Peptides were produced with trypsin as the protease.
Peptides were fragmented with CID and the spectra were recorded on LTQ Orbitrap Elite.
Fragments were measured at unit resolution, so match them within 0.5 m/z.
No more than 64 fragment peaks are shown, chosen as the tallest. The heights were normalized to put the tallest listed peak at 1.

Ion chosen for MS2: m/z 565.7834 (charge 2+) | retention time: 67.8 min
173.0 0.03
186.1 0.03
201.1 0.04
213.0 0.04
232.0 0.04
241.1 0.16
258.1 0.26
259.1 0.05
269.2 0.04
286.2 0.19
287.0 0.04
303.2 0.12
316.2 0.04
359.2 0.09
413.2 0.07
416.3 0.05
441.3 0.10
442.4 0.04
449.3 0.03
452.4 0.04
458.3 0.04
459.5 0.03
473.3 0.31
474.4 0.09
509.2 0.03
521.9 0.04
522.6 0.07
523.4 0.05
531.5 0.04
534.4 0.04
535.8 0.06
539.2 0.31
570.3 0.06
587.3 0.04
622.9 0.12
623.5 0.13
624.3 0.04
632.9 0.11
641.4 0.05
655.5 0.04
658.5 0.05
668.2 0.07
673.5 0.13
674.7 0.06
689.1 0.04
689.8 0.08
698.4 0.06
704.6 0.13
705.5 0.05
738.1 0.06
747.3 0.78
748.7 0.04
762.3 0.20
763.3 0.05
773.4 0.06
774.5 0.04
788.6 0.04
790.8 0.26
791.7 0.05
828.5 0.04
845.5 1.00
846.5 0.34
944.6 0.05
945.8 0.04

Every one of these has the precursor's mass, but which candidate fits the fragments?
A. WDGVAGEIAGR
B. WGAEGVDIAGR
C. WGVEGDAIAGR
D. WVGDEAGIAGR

Answer: D
The matched b and y ions number 8 for A, 6 for B, 6 for C and 13 for D.

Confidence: very high, 99%
Annotated peaks: 258.1 = a2; 286.2 = b2; 303.2 = y3; 416.3 = y4; 458.3 = b4; 473.3 = y5; 474.4 = y5 13C; 587.3 = b5; 673.5 = y7; 845.5 = y9; 846.5 = y9 13C